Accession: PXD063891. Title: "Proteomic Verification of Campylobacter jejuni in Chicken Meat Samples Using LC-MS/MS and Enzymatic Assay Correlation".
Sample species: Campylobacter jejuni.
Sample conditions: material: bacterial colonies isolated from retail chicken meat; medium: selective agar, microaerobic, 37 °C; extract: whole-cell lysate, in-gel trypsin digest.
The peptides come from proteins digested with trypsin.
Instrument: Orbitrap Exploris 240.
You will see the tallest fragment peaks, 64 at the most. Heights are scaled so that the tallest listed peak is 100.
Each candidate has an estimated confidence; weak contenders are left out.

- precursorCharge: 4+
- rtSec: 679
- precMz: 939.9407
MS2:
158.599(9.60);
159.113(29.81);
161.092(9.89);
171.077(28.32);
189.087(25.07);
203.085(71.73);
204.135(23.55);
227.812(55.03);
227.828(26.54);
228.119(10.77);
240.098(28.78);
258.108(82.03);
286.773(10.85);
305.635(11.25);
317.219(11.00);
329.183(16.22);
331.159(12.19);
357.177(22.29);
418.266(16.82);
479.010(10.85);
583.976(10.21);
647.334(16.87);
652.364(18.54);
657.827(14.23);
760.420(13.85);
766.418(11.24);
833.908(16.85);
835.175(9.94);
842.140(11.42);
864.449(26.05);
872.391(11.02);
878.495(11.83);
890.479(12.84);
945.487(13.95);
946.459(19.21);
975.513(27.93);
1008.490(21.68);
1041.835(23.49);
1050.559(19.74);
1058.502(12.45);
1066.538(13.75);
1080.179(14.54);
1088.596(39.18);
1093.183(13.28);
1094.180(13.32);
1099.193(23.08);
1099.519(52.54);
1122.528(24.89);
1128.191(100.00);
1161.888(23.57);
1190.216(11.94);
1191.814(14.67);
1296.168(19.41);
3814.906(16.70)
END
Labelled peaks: {"y2": 204.135, "y3": 317.219, "y3(2+)": 159.113, "y4": 418.266, "y6": 647.334, "y7": 760.420, "y9": 975.513, "y10": 1088.596, "y12(2+)": 652.364, "y14(2+)": 766.418, "y17(2+)": 945.487, "y30(3+)": 1041.835, "y31(3+)": 1080.179, "y32(3+)": 1099.193, "y33(3+)": 1128.191, "y35(3+)": 1190.216, "b2": 189.087, "b2-18": 171.077, "b3-18": 258.108, "b4-18": 357.177, "a2": 161.092, "int ISQ": 329.183, "int DSK": 331.159, "y32(3+) iso1": 1099.519}
Candidate: STSVSGDTSVDSNRGTGGSDGWDIDSKISQLNDTLGK
Confidence: 90%
PTMs: none | Elemental formula: C152H246N46O65 | Mass error: -0.6 ppm | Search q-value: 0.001 | Order taken from the database: S1-T2, S3-V4, T8-D20, G21-D23, I24-D25, S26-K27, S29-Q30, N32-D33, G36-K37